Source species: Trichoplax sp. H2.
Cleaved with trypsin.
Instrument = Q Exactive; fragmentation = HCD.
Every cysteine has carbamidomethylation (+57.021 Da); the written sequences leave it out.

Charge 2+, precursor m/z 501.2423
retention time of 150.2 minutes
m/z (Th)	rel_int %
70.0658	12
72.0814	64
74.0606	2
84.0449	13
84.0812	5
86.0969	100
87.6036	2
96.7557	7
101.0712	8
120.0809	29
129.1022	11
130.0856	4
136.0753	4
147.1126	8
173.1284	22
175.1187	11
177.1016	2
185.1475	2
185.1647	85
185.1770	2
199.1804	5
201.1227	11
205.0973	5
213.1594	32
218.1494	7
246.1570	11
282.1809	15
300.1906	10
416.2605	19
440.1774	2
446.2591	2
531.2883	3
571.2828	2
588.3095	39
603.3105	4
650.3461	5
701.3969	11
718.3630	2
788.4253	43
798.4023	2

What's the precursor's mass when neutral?
Take the m/z, subtract 1.00728, multiply what remains by 2, and you get 1000.470 Da.

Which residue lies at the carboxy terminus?
K, that is, lysine.

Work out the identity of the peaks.
immonium K-17 84.0812 | immonium L/I 86.0969 | immonium F 120.0809 | y(1)-18 129.1022 | y(1)-17 130.0856 | y(1) 147.1126 | a(2) 177.1016 | y(2)-17 201.1227 | b(2) 205.0973 | y(2) 218.1494 | y(4) 446.2591 | y(6) 650.3461

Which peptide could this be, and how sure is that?
FGM[Oxidation]GFLDAK
Confidence: confident
Likely interfering peptide: VLSIGDGIAR (2+, m/z 500.79): y(1) 175.1187 | b(2) 213.1594 | y(2) 246.1570 | b(3) 300.1906 | y(4) 416.2605 | y(5) 531.2883 | y(6) 588.3095 | y(7) 701.3969 | y(8) 788.4253